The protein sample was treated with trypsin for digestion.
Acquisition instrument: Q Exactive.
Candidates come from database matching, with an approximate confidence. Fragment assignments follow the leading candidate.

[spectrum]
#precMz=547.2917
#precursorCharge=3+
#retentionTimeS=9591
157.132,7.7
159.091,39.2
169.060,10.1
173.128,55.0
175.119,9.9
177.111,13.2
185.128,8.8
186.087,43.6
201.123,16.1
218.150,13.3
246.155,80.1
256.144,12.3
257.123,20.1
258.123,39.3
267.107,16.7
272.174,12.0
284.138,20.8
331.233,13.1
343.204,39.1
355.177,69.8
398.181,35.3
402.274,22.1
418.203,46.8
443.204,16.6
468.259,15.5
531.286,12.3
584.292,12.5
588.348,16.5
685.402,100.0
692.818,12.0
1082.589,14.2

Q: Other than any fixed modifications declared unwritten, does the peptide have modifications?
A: No, there is none to report.

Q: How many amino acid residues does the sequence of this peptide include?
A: Number of residues: 15.

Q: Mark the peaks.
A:
y6 685.402
int. APW 355.177
b2 186.087
int. AW 258.123
immonium W 159.091
y6++ 343.204
y4 402.274
int. PW 284.138
b3 257.123
b4 443.204
y5 588.348
y2-NH3 201.123
int. PWAL 468.259
y2 218.150
y3 331.233
int. PW-CO 256.144
b2-NH3 169.060
int. IA 185.128
int. IA-CO 157.132

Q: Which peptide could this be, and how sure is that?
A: ANAWIAEQAPWALAK
How sure: secure, 99%

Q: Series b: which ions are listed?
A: b2, b3 and b4.

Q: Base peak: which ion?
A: Ion y6 is the peak at m/z 685.402: the last 6 residues (PWALAK), charge 1+.

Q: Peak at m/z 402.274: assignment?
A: m/z: 402.274 | Ion: y4 | Description: the last 4 residues (ALAK), charge 1+

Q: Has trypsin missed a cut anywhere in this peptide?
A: None present.